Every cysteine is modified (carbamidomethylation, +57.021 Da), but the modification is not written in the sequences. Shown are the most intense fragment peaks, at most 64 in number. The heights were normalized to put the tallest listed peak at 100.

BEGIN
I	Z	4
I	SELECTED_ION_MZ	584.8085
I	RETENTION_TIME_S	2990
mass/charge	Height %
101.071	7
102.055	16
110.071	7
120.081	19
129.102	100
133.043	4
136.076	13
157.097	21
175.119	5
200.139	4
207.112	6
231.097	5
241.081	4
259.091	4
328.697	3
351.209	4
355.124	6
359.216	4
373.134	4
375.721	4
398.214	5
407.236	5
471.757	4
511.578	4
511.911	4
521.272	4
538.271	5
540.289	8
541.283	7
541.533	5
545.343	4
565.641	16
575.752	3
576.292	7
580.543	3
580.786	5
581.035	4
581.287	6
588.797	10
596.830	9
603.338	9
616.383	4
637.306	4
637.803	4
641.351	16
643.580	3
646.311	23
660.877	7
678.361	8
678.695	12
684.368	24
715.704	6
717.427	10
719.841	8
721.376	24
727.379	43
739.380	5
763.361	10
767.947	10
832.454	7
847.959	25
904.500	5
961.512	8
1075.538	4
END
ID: GVEENICTLKLHENIARPSR
Posterior probability: 99%
Alternative assignments: none in contention
Mods: only the fixed ones
Calculated mass: 2335.2067 Da
Precursor mass error: -0.8 ppm
Explained intensity: 62%
Cleavages seen: 13 of 19
Measured neutral mass: 2335.205 Da
Specificity: one end was not made by the enzyme
What each peak is:
129.102  a2+
727.379  y18+++
847.959  y14++
721.376  b19+++
684.368  y17+++
157.097  b2+
565.641  y14+++
102.055  imm(E)
641.351  y16+++
717.427  y12++
767.947  y13++
596.830  y10++
603.338  y15+++
540.289  y9++
961.512  y16++
110.071  imm(H)
660.877  y11++
355.124  internal EEN-H2O
175.119  y1+
904.500  y15++
231.097  internal EE-CO
407.236  y7++
133.043  imm(C(cam))
241.081  internal EE-H2O
259.091  internal EE
471.757  y8++
373.134  internal EEN

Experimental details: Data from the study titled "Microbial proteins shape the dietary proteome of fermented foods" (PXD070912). Conditions of this sample: material: tempeh; extract: SDS lysate, S-Trap tryptic peptides. The protease used was trypsin. Fragmentation: HCD; instrument: Orbitrap Exploris 480.